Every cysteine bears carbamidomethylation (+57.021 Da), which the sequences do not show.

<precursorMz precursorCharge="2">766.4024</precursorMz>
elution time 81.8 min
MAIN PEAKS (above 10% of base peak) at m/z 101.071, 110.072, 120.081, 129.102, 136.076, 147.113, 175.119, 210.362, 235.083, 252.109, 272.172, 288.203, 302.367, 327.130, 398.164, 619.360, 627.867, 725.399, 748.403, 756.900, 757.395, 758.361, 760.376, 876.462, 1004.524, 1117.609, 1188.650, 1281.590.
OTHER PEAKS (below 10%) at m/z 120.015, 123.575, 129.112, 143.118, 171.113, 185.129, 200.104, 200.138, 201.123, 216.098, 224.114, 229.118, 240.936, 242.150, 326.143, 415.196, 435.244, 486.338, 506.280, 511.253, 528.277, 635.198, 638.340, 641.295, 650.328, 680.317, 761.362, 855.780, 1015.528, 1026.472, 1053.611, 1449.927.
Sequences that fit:
1. QSQALQQELAM(+15.99)LR | 0.90
Elemental formula: C63H110N20O22S; Taxon: Homo sapiens; Order not shown by the fragments: Q1-S2
Peak labels:
mz,ion
101.071,a1
175.119,y1
185.129,AL internal
200.104,QA internal
216.098,b2
242.150,LQ internal
288.203,y2
326.143,b3-H2O
327.130,b3-NH3
398.164,b4-NH3
415.196,b4
435.244,y3
506.280,y4
511.253,b5-NH3
528.277,b5
619.360,y5
748.403,y6
757.395,p-H2O²⁺
876.462,y7
1004.524,y8
1053.611,y9-CH4SO
1117.609,y9
1188.650,y10

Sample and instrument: Organism of origin: Homo sapiens. BT-474 cell lysates digested; full proteome fractionated by hydrophilic strong anion exchange (24 fractions) and phosphopeptides enriched and fractionated (4 fractions); LC-MS/MS on a Q Exactive. Digestion was done with trypsin. Fragment ions were generated by HCD.